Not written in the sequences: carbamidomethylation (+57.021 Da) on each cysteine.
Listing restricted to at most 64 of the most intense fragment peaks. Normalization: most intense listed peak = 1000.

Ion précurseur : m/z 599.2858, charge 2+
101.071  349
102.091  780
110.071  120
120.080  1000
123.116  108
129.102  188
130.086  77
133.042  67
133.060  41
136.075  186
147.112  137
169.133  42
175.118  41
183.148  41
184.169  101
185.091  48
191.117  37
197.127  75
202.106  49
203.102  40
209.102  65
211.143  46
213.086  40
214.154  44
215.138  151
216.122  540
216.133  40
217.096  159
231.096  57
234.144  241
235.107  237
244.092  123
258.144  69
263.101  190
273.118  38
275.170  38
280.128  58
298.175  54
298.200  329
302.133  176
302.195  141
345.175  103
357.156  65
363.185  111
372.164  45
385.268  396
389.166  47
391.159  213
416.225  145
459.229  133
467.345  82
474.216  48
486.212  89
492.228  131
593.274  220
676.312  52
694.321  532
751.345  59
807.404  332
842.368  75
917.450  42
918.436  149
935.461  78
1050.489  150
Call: FDQLTTEESK
Est. probability: 99%
Calculated monoisotopic mass: 1196.5561 Da; Precursor mass error: +0.8 ppm; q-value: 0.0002; Cleavage: one end was not made by the enzyme; Order taken from the database: none
Peak labels: 101.071 Q immonium, 120.080 F immonium, 129.102 y1-H2O, 130.086 y1-NH3, 147.112 y1, 185.091 TT-H2O internal, 197.127 LT-H2O internal, 203.102 TT internal, 213.086 TE-H2O internal, 215.138 LT internal, 216.133 y2-H2O, 231.096 TE internal, 234.144 y2, 235.107 a2, 244.092 DQ internal, 263.101 b2, 345.175 y3-H2O, 363.185 y3, 391.159 b3, 459.229 y8-H2O²⁺, 474.216 y4-H2O, 492.228 y4, 593.274 y5, 676.312 y6-H2O, 694.321 y6, 807.404 y7, 917.450 y8-H2O, 918.436 y8-NH3, 935.461 y8, 1050.489 y9

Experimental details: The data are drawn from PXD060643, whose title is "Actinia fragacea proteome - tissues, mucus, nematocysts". The sample derives from Actinia fragacea. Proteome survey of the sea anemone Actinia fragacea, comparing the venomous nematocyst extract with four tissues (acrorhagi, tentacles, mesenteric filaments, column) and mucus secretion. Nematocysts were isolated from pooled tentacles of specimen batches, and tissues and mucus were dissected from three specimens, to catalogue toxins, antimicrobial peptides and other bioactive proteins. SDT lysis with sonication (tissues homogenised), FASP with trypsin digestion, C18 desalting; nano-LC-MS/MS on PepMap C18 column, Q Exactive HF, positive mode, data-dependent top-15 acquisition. Sample details: extract: SDT buffer protein extract, trypsin digest. Protease used: trypsin. MS/MS acquired on Q Exactive HF.